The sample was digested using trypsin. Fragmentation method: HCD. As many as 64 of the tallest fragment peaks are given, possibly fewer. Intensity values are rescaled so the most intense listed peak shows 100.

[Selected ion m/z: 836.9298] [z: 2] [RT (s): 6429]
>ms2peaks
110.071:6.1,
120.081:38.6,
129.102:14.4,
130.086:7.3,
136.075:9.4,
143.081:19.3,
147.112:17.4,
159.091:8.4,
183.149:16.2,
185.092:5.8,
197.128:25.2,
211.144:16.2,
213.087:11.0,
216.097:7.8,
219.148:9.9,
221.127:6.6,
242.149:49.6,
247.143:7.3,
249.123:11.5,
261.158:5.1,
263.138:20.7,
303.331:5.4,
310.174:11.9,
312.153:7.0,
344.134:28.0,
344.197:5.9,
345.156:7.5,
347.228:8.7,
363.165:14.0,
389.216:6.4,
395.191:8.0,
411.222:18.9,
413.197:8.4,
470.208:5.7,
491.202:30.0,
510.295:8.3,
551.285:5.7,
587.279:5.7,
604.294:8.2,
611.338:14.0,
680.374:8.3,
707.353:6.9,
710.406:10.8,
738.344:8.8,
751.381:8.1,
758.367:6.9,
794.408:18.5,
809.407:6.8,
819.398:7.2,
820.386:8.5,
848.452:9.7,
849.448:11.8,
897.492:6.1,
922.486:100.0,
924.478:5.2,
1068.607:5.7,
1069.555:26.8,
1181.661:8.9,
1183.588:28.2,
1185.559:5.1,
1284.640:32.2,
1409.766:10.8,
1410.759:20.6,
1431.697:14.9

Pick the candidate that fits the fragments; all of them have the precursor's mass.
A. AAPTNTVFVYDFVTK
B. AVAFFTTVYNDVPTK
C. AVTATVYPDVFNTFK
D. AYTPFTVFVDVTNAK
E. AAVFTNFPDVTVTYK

E = AAVFTNFPDVTVTYK. Totals of matched b and y ions: 3 for A, 5 for B, 1 for C, 1 for D and 15 for E.

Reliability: 99%
Interpreted peaks: {"120.081": "F immonium", "129.102": "y1-H2O", "130.086": "y1-NH3", "136.075": "Y immonium", "143.081": "b2", "147.112": "y1", "185.092": "internal PD-CO", "213.087": "internal PD", "216.097": "internal TN", "219.148": "internal VF-CO", "221.127": "internal FT-CO", "242.149": "b3", "247.143": "internal VF", "249.123": "internal FT", "310.174": "y2", "312.153": "internal PDV", "345.156": "internal FTN-H2O", "363.165": "internal FTN", "389.216": "b4", "411.222": "y3", "510.295": "y4", "587.279": "b6-NH3", "611.338": "y5", "707.353": "y12-H2O^2", "710.406": "y6", "751.381": "b7", "922.486": "y8", "1069.555": "y9", "1183.588": "y10", "1284.640": "y11", "1431.697": "y12"}